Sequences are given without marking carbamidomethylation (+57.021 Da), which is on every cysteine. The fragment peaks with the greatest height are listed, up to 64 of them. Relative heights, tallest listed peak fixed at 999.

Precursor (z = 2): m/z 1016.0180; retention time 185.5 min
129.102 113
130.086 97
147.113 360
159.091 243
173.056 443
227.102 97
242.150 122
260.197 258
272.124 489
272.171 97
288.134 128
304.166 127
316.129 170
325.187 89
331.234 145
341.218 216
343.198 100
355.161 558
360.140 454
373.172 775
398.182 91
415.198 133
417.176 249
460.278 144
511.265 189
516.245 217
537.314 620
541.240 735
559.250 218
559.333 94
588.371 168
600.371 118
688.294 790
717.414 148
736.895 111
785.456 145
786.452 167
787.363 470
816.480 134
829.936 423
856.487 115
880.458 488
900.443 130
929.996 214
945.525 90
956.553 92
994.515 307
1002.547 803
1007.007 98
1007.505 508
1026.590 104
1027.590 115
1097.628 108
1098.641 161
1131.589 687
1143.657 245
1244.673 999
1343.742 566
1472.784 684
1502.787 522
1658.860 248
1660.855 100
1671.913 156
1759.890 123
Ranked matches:
1. (carb)-EVTWEVLEGEVEKEALK, 99%
Mods: carbamylation on the N-terminus | Precursor error: +0.3 ppm | Bonds covered: 16 of 16 | Protein: Lupus La protein (SSB, P05455) | Organism: Homo sapiens | Observed mass: 2030.021 Da
Peak assignments:
y_1-18: 129.102
y_1-17: 130.086
y_1: 147.113
imm W: 159.091
b_1: 173.056
y_2: 260.197
b_2: 272.124
internal TW: 288.134
internal WE: 316.129
y_3: 331.234
b_3-18: 355.161
b_3: 373.172
internal WEV: 415.198
internal TWE: 417.176
y_4: 460.278
internal VTWE: 516.245
b_4-18: 541.240
b_4: 559.250
y_5: 588.371
b_5: 688.294
y_6: 717.414
y_13^2+: 736.895
b_6: 787.363
y_7: 816.480
y_14^2+: 829.936
y_15^2+: 880.458
b_7: 900.443
y_16^2+: 929.996
y_8: 945.525
y_9: 1002.547
prec-18^2+: 1007.007
prec-17^2+: 1007.505
y_10: 1131.589
y_11: 1244.673
y_12: 1343.742
y_13: 1472.784
y_14: 1658.860

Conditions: Sample: Homo sapiens. Sample details: material: cells; strain: 143B.TK- and its rho0 derivative (mixed); method: SILAC labelling, Q Exactive; silac mix: rho0 cells versus parental 143B.TK- cells. The protease here was trypsin. Ions fragmented via HCD.